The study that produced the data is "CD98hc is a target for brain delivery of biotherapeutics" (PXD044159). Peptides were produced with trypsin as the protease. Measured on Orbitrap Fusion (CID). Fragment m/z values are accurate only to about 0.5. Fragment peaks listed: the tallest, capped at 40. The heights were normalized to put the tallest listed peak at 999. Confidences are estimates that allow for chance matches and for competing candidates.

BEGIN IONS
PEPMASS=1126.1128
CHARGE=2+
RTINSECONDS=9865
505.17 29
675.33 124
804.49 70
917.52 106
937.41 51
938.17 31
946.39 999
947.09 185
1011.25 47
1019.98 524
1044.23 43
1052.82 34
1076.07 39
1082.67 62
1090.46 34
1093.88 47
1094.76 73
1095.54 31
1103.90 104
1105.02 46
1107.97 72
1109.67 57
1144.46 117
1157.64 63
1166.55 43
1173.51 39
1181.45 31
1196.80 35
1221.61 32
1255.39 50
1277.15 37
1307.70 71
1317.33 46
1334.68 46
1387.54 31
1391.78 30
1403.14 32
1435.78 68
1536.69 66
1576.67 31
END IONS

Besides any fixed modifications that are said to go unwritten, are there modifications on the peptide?
Reportable modification: yes; a TMT 6/10/11-plex tag on K18.

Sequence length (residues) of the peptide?
Residue count: 18.

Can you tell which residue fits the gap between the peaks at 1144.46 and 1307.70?
The spacing comes out at 163.24. That corresponds to tyrosine (Y), residue mass 163.06.

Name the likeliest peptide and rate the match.
VLFPGNSTQYNILEGLEK(+229.16)
Match confidence: 99%

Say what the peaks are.
y2 505.17
y4 675.33
y5 804.49
y6 917.52
y8 1144.46
y9 1307.70
y10 1435.78
y11 1536.69
y15^2+ 946.39
y16^2+ 1019.98
b11 1221.61
b12 1334.68
b14 1576.67
b10-17 1090.46

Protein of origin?
Microtubule-associated protein 1B (MAP1B, P46821), residues 487 to 504.

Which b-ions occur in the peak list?
b11, b12 and b14.